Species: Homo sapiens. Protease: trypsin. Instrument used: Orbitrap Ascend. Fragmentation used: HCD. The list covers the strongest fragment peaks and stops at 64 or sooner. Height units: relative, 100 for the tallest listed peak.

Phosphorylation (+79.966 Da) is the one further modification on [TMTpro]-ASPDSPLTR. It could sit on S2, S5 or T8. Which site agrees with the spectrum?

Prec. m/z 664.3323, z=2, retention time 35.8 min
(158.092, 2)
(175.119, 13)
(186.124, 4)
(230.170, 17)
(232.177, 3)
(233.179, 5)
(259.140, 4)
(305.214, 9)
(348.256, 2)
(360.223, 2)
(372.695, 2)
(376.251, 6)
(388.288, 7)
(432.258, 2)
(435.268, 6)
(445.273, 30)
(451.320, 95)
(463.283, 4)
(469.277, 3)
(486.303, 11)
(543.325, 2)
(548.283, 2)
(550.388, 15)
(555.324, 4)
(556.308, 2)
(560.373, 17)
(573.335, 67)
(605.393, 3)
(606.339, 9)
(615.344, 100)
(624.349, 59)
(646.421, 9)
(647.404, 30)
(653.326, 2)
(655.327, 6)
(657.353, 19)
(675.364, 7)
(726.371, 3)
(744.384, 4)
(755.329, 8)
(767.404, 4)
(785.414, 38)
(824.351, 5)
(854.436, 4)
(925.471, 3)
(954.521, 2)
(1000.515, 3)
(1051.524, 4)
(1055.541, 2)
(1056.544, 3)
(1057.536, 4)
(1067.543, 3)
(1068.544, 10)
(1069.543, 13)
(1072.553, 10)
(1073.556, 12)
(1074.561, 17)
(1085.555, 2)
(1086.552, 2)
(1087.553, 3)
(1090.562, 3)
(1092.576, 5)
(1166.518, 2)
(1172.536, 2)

The modification must be on S2, not on S5, to fit y5 at 573.335, b4 at 755.329 and y7 at 785.414. On the basis of y4 at 486.303, y5 at 573.335 and y7 at 785.414, the site that fits is S2, not T8. The site is S2, and the peptide is written [TMTpro]-AS[Phospho]PDSPLTR.

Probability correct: 0.99
Peaks accounted for: 158.092 (y1-NH3); 175.119 (y1); 259.140 (y2-NH3); 305.214 (intact tag); 348.256 (a1); 376.251 (b1); 445.273 (b2-H3PO4); 469.277 (y4-NH3); 486.303 (y4); 555.324 (y5-H2O); 556.308 (y5-NH3); 573.335 (y5); 615.344 (parent-H3PO4++); 655.327 (parent-H2O++); 657.353 (b4-H3PO4); 744.384 (b5-H3PO4); 755.329 (b4); 767.404 (y7-H2O); 785.414 (y7); 824.351 (b5-H2O); 854.436 (y8-H3PO4); 954.521 (b7-H3PO4)